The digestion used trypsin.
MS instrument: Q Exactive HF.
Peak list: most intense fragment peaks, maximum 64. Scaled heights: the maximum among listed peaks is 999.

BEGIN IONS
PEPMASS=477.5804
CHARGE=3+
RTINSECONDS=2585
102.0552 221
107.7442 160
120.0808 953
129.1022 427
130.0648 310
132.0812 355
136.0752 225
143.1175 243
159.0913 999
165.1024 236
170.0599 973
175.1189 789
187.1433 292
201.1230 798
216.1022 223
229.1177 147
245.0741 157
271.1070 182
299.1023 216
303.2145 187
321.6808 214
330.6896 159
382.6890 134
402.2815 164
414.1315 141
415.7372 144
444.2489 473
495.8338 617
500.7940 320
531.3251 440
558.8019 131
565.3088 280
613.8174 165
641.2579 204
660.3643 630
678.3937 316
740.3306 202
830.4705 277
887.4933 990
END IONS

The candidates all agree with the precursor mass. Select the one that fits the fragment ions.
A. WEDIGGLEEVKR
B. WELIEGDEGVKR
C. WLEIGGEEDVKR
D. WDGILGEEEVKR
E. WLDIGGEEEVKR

A
A count of matched b and y ions gives 11 for A, 3 for B, 3 for C, 7 for D and 6 for E.

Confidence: 99%
Fragment assignments:
102.0552	E immonium
159.0913	W immonium
175.1189	y1
201.1230	int. DI-CO
229.1177	int. DI
245.0741	int. ED
303.2145	y2
321.6808	y5-H2O(2+)
330.6896	y5(2+)
402.2815	y3
415.7372	y7(2+)
444.2489	y8(2+)
500.7940	y9(2+)
531.3251	y4
613.8174	y11-H2O(2+)
660.3643	y5
830.4705	y7
887.4933	y8